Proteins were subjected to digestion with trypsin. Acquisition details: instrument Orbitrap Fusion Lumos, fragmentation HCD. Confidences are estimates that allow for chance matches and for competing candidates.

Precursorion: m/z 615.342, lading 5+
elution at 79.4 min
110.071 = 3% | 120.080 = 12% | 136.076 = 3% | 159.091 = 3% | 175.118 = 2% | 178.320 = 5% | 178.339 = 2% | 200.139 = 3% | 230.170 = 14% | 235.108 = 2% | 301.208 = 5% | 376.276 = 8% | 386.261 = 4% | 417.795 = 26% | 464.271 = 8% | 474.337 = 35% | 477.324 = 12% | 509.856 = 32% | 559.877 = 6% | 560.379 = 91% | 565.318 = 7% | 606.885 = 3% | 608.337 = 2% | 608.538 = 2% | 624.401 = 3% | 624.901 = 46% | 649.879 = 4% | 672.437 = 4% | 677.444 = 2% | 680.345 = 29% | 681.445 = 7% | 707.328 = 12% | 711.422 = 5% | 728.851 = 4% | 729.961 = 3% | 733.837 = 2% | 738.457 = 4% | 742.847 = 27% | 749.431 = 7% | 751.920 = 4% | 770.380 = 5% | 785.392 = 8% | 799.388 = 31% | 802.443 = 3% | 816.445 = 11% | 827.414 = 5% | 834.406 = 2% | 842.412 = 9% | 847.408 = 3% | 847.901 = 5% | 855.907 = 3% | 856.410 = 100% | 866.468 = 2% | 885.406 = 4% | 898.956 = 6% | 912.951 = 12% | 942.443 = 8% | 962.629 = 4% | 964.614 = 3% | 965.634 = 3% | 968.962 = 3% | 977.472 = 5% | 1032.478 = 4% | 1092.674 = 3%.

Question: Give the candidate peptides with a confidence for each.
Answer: [TMT6plex]-AYTN[Deamidated]FDAERDALNIETAIK[TMT6plex]TK[TMT6plex]
P(correct): 99%

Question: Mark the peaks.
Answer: y1 at 376.28, y2 at 477.32, y3++ at 417.80, y4++ at 474.34, y5++ at 509.86, y6++ at 560.38, y7++ at 624.90, y8++ at 681.45, y9++ at 738.46, y16+++ at 749.43, b1 at 301.21, b2 at 464.27, b3 at 565.32, b4 at 680.35, b5 at 827.41, b6 at 942.44, b10++ at 707.33, b11++ at 742.85, b12++ at 799.39, b13++ at 856.41, b14++ at 912.95, b15++ at 977.47, y8-H2O++ at 672.44, b11-H2O++ at 733.84, b13-H2O++ at 847.41, b13-NH3++ at 847.90, b15-NH3++ at 968.96, immonium F at 120.08, immonium Y at 136.08, intact tag at 230.17

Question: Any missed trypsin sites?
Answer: The chain stayed uncut after R9 and K19, which makes 2.

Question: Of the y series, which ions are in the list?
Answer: y1, y2, y3, y4, y5, y6, y7, y8, y9 and y16.

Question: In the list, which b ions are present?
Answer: b1, b2, b3, b4, b5, b6, b10, b11, b12, b13, b14 and b15.